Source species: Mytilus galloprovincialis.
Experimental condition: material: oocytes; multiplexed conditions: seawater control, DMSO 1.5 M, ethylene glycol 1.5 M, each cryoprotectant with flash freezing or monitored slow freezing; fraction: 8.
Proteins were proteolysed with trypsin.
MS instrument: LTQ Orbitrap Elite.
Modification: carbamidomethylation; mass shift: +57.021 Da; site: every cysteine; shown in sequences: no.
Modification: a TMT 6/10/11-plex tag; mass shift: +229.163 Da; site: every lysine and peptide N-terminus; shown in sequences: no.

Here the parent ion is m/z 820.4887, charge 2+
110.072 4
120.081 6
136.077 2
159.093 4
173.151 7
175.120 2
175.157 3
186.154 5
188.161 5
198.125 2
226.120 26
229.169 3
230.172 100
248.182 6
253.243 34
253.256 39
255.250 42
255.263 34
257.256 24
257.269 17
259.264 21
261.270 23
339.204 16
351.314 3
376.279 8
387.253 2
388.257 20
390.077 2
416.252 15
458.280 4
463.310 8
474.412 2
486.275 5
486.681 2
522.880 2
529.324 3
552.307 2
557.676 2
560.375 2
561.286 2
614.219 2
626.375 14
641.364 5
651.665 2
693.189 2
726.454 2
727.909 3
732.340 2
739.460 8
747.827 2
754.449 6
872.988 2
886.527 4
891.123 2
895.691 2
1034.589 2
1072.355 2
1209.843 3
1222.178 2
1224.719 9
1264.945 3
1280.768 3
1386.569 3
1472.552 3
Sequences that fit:
1. WPQLFLYSK (confidence 0.99)
Mods: only the fixed ones
Calculated mass: 1638.9539 Da
Intensity explained: 35%
Bonds covered: 7 of 8
From protein: Transmembrane protein 53 (MGAL_10B044550, A0A8B6BQS6)
Taxon: Mytilus galloprovincialis
Neutral mass: 1638.963 Da
Peak annotations:
  120.081 immonium F
  136.077 immonium Y
  159.093 immonium W
  230.172 intact tag
  376.279 y1
  388.257 a1
  416.252 b1
  463.310 y2
  626.375 y3
  641.364 b3
  726.454 a4
  739.460 y4
  754.449 b4
  886.527 y5
  1224.719 y8